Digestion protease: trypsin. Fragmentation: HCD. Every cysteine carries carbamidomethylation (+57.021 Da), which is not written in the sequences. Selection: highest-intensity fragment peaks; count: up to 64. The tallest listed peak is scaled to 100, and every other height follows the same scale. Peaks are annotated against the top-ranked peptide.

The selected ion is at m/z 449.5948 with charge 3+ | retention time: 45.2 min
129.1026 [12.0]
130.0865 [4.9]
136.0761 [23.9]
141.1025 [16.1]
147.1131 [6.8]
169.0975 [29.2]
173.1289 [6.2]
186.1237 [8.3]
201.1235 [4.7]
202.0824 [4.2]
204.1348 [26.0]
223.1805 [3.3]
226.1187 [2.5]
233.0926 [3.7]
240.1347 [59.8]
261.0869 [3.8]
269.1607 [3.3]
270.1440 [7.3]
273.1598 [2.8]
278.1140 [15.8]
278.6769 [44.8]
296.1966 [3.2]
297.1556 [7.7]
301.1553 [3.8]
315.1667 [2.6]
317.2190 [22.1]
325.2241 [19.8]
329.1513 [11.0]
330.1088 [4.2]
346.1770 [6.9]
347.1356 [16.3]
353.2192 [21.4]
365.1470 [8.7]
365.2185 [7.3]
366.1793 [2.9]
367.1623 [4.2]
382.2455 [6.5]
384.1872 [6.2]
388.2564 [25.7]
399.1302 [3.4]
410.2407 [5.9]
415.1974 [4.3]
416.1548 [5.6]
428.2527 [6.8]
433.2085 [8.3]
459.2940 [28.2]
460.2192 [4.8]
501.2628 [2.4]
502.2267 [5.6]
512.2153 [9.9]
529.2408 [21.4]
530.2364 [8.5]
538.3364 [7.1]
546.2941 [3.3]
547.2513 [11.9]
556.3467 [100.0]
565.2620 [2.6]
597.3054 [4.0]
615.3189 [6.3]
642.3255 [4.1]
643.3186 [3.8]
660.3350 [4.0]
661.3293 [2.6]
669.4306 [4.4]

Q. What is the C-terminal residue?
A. K = lysine.

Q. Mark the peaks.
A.
y1 147.1131
y2 204.1348
y3 317.2190
y4 388.2564
y5 459.2940
y6 556.3467
y6(2+) 278.6769
y7 669.4306
b2 278.1140
b3 365.1470
b5 565.2620
y1-H2O 129.1026
y1-NH3 130.0865
y2-H2O 186.1237
b2-NH3 261.0869
b3-H2O 347.1356
b4-H2O 460.2192
b5-H2O 547.2513
b6-H2O 660.3350
int(PA-CO) 141.1025
int(PA) 169.0975
int(SL-CO) 173.1289
int(SL) 201.1235
int(NS) 202.0824
int(PAA) 240.1347
int(NSL-H2O) 297.1556
int(NSL) 315.1667
int(LPAA) 353.2192
int(PAALG) 410.2407
imm(Y) 136.0761

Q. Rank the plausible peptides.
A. YNSLSILPAALGK (very high)

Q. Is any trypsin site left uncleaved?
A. Zero missed sites.